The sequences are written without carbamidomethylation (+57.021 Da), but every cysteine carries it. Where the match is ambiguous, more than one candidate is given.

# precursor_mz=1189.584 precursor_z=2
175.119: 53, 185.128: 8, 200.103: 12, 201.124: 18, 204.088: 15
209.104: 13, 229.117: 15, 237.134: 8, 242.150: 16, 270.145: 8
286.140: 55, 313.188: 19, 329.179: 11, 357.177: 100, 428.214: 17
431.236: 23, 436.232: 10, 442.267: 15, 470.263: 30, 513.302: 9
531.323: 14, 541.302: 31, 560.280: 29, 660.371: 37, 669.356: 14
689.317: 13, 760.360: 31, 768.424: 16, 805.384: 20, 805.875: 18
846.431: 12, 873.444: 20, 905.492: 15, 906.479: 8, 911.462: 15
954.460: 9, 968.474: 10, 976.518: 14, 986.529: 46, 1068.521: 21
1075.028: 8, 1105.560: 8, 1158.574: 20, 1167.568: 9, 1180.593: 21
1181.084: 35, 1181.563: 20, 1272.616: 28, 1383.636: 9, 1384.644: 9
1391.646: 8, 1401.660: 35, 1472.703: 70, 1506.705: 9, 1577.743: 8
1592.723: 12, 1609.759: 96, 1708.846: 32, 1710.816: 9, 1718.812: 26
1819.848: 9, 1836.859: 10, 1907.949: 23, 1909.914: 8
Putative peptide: LEAENNLATYRQEADEATLAR
How sure: 90%
Explained intensity: 19% | Cleavages seen: 7 of 20 | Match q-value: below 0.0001 | Protein: Glial fibrillary acidic protein (GFAP, A0ABI7WV05) | Taxon: Felis catus | Residues whose order the peaks leave open: L1-E2, A3-E4, N6-E13, A14-D15, A17-A20
Ion assignments: y1 at 175.12, y5 at 531.32, y6 at 660.37, y8 at 846.43, y16++ at 911.46, y17++ at 968.47, y19++ at 1068.52, parent-H2O++ at 1180.59, parent-NH3++ at 1181.08, y13-NH3 at 1506.71, y14-NH3 at 1577.74, b15 at 1718.81

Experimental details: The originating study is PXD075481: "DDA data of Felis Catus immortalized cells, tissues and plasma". Sample from Felis catus. Resource study building a PeptideAtlas of the domestic cat proteome from immortalized feline cell lines, several tissues and serum using DDA proteomics. Tissues come from a single healthy cat, acquired as technical replicate runs; the aim is identification coverage, not comparison between groups. Recorded for this sample: material: brain tissue; health: healthy. The proteins were cleaved with trypsin. Tandem mass spectra were obtained on Q Exactive HF by means of HCD fragmentation.